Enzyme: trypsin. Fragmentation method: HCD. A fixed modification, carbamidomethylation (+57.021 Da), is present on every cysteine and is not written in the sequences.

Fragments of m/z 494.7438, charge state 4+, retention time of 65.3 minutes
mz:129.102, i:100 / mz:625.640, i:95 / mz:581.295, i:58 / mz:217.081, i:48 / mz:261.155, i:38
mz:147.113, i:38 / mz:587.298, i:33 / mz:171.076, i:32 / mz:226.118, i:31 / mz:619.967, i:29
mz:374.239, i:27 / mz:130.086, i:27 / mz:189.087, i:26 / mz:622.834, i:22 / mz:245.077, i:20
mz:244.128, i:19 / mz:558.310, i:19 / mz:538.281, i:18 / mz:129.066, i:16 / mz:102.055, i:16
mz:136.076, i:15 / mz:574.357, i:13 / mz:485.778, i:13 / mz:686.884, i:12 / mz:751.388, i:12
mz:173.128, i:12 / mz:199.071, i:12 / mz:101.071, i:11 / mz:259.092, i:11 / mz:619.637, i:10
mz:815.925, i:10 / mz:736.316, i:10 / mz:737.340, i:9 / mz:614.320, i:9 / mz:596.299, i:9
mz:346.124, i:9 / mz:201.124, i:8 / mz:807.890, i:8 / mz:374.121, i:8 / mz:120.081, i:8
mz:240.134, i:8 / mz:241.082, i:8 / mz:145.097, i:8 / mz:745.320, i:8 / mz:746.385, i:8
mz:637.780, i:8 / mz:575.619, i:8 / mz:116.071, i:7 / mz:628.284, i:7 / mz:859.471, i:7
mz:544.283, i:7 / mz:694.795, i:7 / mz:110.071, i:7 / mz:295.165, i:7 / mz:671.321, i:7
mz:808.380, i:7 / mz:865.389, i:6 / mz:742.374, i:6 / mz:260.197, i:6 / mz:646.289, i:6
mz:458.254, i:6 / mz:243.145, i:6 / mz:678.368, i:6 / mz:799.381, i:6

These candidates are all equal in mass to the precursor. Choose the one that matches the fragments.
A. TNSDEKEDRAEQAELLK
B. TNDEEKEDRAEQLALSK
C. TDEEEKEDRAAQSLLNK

Option C.

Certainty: almost certain, 99%
Peaks accounted for: imm(Q) = 101.071, imm(E) = 102.055, y1-H2O = 129.102, y1-NH3 = 130.086, y1 = 147.113, internal SL-CO = 173.128, a2 = 189.087, b2-H2O = 199.071, internal SL = 201.124, b2 = 217.081, internal EE-H2O = 241.082, y2-H2O = 243.145, y2-NH3 = 244.128, internal DE = 245.077, internal EE = 259.092, y2 = 261.155, b3 = 346.124, internal DEE = 374.121, y3 = 374.239, y12^3 = 458.254, y14^3 = 544.283, y10^2 = 558.310, y5 = 574.357, y15^3 = 587.298, y11-NH3^2 = 614.320, y11^2 = 622.834, y16^3 = 625.640, b11^2 = 637.780, y12-NH3^2 = 678.368, y12^2 = 686.884, b13-H2O^2 = 736.316, b13^2 = 745.320, y14^2 = 815.925